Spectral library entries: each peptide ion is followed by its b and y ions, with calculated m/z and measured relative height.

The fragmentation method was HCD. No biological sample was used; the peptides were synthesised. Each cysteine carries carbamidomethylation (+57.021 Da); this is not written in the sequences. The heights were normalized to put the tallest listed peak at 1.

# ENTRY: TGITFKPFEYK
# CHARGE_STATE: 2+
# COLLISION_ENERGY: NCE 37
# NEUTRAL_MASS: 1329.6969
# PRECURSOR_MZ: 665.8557
M/Z,I(rel),assignment
147.113,0.342,y1
159.076,0.232,b2
272.160,0.266,b3
310.176,0.539,y2
342.174,0.010,y5 2+
373.208,0.159,b4
373.216,0.159,b7 2+
406.221,0.027,y6 2+
439.219,0.156,y3
479.755,0.011,y7 2+
520.277,0.033,b5
530.279,0.090,y8 2+
586.287,0.102,y4
586.821,0.016,y9 2+
615.332,0.024,y10 2+
648.372,0.014,b6
683.340,1.000,y5
745.424,0.012,b7
811.435,0.202,y6
892.493,0.010,b8
958.503,0.104,y7
1021.535,0.022,b9
1059.551,0.163,y8
1172.635,0.011,y9
1184.599,0.004,b10
1229.656,0.008,y10

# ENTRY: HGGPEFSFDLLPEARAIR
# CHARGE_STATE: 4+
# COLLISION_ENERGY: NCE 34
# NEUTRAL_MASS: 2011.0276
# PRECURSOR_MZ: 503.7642
M/Z,I(rel),assignment
175.119,0.429,y1
195.088,0.083,b2
293.693,0.199,y5 2+
406.741,0.474,y7 2+
463.283,0.334,y8 2+
478.204,0.542,b5
519.825,0.663,y9 2+
577.338,1.000,y10 2+
625.273,0.238,b6
650.872,0.504,y11 2+
694.388,0.255,y12 2+
712.305,0.162,b7
812.474,0.165,y7

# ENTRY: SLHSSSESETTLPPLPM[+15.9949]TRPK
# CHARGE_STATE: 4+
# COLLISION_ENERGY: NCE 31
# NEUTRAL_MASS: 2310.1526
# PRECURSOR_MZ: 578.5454
M/Z,I(rel),assignment
147.113,0.023,y1
201.123,0.026,b2
244.166,0.012,y2
338.182,0.043,b3
351.536,0.059,y9 3+
364.664,0.012,b7 2+
373.205,0.130,y6 2+
408.180,0.015,b8 2+
425.214,0.021,b4
429.747,0.011,y7 2+
472.701,0.017,b9 2+
478.273,0.054,y8 2+
501.314,0.014,y4
512.246,0.020,b5
523.225,0.010,b10 2+
526.800,1.000,y9 2+
583.342,0.073,y10 2+
599.278,0.021,b6
633.866,0.017,y11 2+
648.350,0.013,y5
684.389,0.042,y12 2+
727.344,0.121,b14 2+
728.321,0.106,b7
745.403,0.164,y6
815.353,0.041,b8
944.396,0.057,b9
955.539,0.073,y8
1045.443,0.010,b10
1052.592,0.048,y9
1146.491,0.010,b11

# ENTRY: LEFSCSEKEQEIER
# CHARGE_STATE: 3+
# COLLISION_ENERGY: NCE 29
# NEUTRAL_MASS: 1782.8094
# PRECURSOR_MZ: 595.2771
M/Z,I(rel),assignment
175.119,0.069,y1
243.134,0.340,b2
304.162,0.028,y2
337.677,0.004,y5 2+
390.202,0.016,b3
417.246,0.045,y3
466.246,0.023,y7 2+
477.234,0.004,b4
530.767,0.011,y8 2+
546.288,0.044,y4
574.283,0.085,y9 2+
654.298,0.192,y10 2+
674.347,0.051,y5
697.814,0.401,y11 2+
771.349,1.000,y12 2+
803.389,0.070,y6
835.870,0.273,y13 2+
931.484,0.050,y7
1060.527,0.021,y8
1147.559,0.035,y9
1307.590,0.007,y10
1367.578,0.006,b11
1394.622,0.005,y11

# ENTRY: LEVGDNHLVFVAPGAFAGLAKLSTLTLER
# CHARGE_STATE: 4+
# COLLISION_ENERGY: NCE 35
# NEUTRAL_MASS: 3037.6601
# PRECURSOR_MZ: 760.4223
M/Z,I(rel),assignment
175.119,0.399,y1
243.134,1.000,b2
304.162,0.044,y2
342.202,0.076,b3
383.180,0.050,b7 2+
417.246,0.141,y3
439.722,0.024,b8 2+
489.256,0.079,b9 2+
518.293,0.179,y4
530.822,0.132,y9 2+
562.790,0.038,b10 2+
566.340,0.088,y10 2+
582.337,0.107,y17 3+
612.325,0.033,b11 2+
631.377,0.150,y5
651.393,0.202,y12 2+
686.912,0.201,y13 2+
732.425,0.386,y6
760.446,0.463,y14 2+
765.353,0.299,b7
795.964,0.127,y15 2+
819.457,0.918,y7
824.475,0.255,y16 2+
873.001,0.771,y17 2+
878.437,0.282,b8
908.520,0.241,y18 2+
932.541,0.799,y8
954.504,0.063,b19 2+
958.054,0.030,y19 2+
977.505,0.343,b9
1031.588,0.041,y20 2+
1060.636,0.398,y9
1081.123,0.024,y21 2+
1124.573,0.374,b10
1131.673,0.564,y10
1223.642,0.128,b11
1244.757,0.119,y11
1294.679,0.124,b12
1301.779,0.394,y12
1372.816,0.204,y13
1519.884,0.052,y14
1647.943,0.042,y16
1744.996,0.085,y17

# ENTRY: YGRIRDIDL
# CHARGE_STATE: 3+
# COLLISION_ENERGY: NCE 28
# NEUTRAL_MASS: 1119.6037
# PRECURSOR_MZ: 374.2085
M/Z,I(rel),assignment
132.102,0.107,y1
247.129,0.016,y2
323.693,0.016,b5 2+
377.193,0.005,b3
381.206,0.432,b6 2+
437.748,0.076,b7 2+
479.277,0.057,y8 2+
495.262,1.000,b8 2+

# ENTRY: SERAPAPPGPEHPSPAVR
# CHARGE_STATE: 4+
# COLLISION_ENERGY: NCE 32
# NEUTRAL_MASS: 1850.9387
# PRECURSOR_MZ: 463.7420
M/Z,I(rel),assignment
175.119,0.091,y1
217.082,0.008,b2
221.642,0.025,y4 2+
222.614,0.008,b4 2+
255.145,0.006,y7 3+
271.140,0.133,b5 2+
306.659,0.053,b6 2+
313.685,0.090,y6 2+
355.185,0.109,b7 2+
373.183,0.053,b3
381.868,0.061,y11 3+
382.214,0.106,y7 2+
414.219,0.246,y12 3+
432.222,0.021,b9 2+
442.277,0.176,y4
444.220,0.144,b4
446.735,0.020,y8 2+
495.262,0.125,y9 2+
523.773,0.225,y10 2+
529.309,0.072,y5
541.273,0.067,b5
572.299,0.913,y11 2+
612.310,1.000,b6
613.799,0.007,b12 2+
620.825,0.244,y12 2+
626.362,0.593,y6
763.421,0.117,y7
892.464,0.013,y8
989.516,0.010,y9
1046.538,0.026,y10
1143.591,0.007,y11

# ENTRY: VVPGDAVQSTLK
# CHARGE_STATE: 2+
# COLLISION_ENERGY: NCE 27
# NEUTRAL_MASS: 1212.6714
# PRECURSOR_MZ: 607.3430
M/Z,I(rel),assignment
147.113,0.020,y1
199.144,0.053,b2
260.197,0.006,y2
448.277,0.007,y4
508.275,1.000,y10 2+
557.809,0.019,y11 2+
576.335,0.021,y5
675.404,0.014,y6
746.441,0.011,y7
861.468,0.017,y8
918.489,0.037,y9
1015.542,0.144,y10

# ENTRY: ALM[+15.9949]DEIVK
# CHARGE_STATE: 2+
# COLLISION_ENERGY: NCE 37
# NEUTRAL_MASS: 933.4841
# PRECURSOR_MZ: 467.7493
M/Z,I(rel),assignment
147.113,0.989,y1
185.128,0.712,b2
246.181,1.000,y2
332.164,0.056,b3
359.265,0.368,y3
375.689,0.026,y6 2+
432.231,0.090,y7 2+
447.191,0.053,b4
488.308,0.430,y4
576.233,0.095,b5
603.335,0.679,y5
750.370,0.971,y6
863.454,0.048,y7

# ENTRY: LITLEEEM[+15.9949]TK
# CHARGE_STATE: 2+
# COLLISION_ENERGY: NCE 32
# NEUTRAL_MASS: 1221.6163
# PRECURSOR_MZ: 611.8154
M/Z,I(rel),assignment
147.113,0.048,y1
227.175,0.509,b2
248.160,0.054,y2
328.223,0.193,b3
395.196,0.123,y3
441.307,0.010,b4
448.207,0.030,y7 2+
498.731,0.036,y8 2+
524.238,0.119,y4
555.273,0.010,y9 2+
570.350,0.009,b5
653.281,0.223,y5
782.324,0.544,y6
895.408,0.265,y7
996.455,1.000,y8
1109.539,0.048,y9

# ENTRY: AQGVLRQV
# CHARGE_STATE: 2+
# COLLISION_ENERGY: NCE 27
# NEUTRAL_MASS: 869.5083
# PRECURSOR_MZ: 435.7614
M/Z,I(rel),assignment
118.086,0.015,y1
200.103,0.255,b2
246.145,0.010,y2
257.124,0.068,b3
356.193,0.012,b4
377.222,0.006,b7 2+
400.243,0.016,y7 2+
402.246,0.062,y3
515.330,0.210,y4
614.398,0.061,y5
625.378,0.014,b6
671.420,1.000,y6
753.437,0.009,b7
799.478,0.009,y7

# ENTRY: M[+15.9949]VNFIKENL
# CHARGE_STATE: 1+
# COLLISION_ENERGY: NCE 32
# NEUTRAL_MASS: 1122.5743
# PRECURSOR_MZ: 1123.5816
M/Z,I(rel),assignment
247.111,0.309,b2
361.154,0.600,b3
503.282,0.954,y4
508.222,1.000,b4
616.366,0.221,y5
621.307,0.236,b5
763.435,0.086,y6
877.478,0.106,y7
878.444,0.257,b7

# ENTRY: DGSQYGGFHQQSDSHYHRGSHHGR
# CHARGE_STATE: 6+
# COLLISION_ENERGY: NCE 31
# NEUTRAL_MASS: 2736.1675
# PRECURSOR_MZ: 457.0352
M/Z,I(rel),assignment
173.056,0.390,b2
175.119,0.145,y1
185.103,0.389,y3 2+
232.140,0.284,y2
260.088,0.139,b3
369.199,0.165,y3
369.517,0.165,y9 3+
415.203,0.436,y10 3+
444.214,0.906,y11 3+
472.240,0.437,y8 2+
482.556,0.123,y12 3+
511.567,0.134,y13 3+
553.771,1.000,y9 2+
642.625,0.271,y16 3+
665.817,0.248,y11 2+
723.330,0.194,y12 2+
729.662,0.183,y19 3+
766.846,0.231,y13 2+
830.875,0.112,y14 2+

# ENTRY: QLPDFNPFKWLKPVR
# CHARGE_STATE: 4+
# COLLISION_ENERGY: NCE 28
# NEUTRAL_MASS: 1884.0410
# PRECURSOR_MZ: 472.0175
M/Z,I(rel),assignment
175.119,0.022,y1
186.124,0.043,y3 2+
242.150,0.071,b2
250.171,0.011,y4 2+
274.187,0.006,y2
306.713,0.007,y5 2+
371.240,0.214,y3
390.910,0.134,y9 3+
399.753,0.060,y6 2+
428.924,0.016,y10 3+
454.230,0.010,b4
463.800,0.050,y7 2+
477.947,0.060,y11 3+
499.335,0.062,y4
516.289,0.062,y12 3+
537.335,0.056,y8 2+
548.640,1.000,y13 3+
585.861,0.414,y9 2+
601.298,0.015,b5
612.419,0.040,y5
642.882,0.067,y10 2+
715.341,0.003,b6
716.417,0.109,y11 2+
773.930,0.099,y12 2+
798.498,0.050,y6
822.456,0.017,y13 2+
926.593,0.011,y7
959.462,0.003,b8
1073.662,0.002,y8
1170.715,0.003,y9